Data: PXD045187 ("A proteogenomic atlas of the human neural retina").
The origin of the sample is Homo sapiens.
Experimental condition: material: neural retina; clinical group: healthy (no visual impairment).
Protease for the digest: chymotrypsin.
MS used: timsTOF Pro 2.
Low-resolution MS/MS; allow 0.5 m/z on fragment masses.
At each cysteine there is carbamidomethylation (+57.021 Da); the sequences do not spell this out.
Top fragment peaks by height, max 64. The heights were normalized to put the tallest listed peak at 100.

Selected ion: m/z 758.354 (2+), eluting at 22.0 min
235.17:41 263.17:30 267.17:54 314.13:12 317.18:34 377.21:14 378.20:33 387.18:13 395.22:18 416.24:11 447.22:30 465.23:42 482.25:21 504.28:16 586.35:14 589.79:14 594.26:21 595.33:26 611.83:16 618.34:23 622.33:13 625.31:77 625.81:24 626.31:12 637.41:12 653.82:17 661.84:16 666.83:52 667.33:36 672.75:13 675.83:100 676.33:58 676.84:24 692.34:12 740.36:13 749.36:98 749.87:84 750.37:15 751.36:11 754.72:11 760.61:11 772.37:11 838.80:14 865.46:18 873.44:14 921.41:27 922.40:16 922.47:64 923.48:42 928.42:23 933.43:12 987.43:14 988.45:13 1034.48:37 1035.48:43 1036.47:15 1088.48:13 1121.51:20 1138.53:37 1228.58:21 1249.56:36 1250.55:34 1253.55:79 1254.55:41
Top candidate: YVDSEGNRISGATF (99%)
Modified residues: none
Calculated mass: 1514.7001 Da
Bond coverage: 11 of 13
Precursor neutral mass: 1514.693 Da
Ion assignments: {"235.17": "a2", "263.17": "b2", "267.17": "y2", "377.21": "y4-H2O", "378.20": "b3", "395.22": "y4", "447.22": "b4-H2O", "465.23": "b4", "482.25": "y5", "589.79": "b11++", "594.26": "b5", "595.33": "y6", "625.31": "b12++", "675.83": "b13++", "749.36": "prec-H2O++", "865.46": "y8", "921.41": "b8", "922.47": "y9", "923.48": "y9 iso1", "1034.48": "b9", "1121.51": "b10", "1138.53": "y11", "1249.56": "b12", "1250.55": "b12 iso1", "1253.55": "y12", "1254.55": "y12 iso1"}